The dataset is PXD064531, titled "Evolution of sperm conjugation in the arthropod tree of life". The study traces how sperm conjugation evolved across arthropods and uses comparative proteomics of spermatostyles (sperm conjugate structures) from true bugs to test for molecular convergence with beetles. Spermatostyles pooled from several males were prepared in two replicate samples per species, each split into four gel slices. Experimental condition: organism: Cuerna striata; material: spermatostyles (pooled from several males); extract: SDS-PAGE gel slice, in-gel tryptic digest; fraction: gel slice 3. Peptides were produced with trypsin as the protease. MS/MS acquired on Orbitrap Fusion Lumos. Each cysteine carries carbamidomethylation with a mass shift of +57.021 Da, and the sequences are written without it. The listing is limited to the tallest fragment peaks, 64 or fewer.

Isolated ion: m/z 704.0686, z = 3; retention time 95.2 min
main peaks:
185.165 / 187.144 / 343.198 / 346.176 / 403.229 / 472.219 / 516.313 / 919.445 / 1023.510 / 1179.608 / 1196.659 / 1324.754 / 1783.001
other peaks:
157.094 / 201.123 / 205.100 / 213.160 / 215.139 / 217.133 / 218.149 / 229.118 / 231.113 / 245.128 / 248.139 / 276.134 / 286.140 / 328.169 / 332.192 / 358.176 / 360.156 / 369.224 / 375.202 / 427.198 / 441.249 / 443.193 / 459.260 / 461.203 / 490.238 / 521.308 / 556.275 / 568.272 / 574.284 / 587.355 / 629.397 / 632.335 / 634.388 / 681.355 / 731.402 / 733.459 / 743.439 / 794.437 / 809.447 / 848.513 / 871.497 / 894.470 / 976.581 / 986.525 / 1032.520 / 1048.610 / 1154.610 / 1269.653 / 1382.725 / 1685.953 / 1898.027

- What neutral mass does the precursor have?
  2109.184 Da, calculated as (m/z − 1.00728) × 3.

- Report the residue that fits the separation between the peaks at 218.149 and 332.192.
  The observed gap, 114.043, agrees with the residue mass of asparagine (N), 114.043.

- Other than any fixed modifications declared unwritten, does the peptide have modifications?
  No reportable modification.

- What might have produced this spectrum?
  {"VLDPFTIKPIDGANIIANAK": "99%"}

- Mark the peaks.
  185.165,a2
201.123,y2-17
213.160,b2
218.149,y2
286.140,internal-IDG
332.192,y3
346.176,internal-PFT
360.156,internal-DPF
403.229,y4
459.260,internal-PFTI
461.203,internal-DPFT
516.313,y5
568.272,internal-PIDGAN
587.355,internal-PFTIK
629.397,y6
743.439,y7
871.497,y9
986.525,y10
1196.659,y12
1324.754,y13
1685.953,y16
1783.001,y17
1898.027,y18

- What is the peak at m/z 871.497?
  It is y9 at m/z 871.497: the last 9 residues (GANIIANAK), charge 1+.

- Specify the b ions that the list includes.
  b2.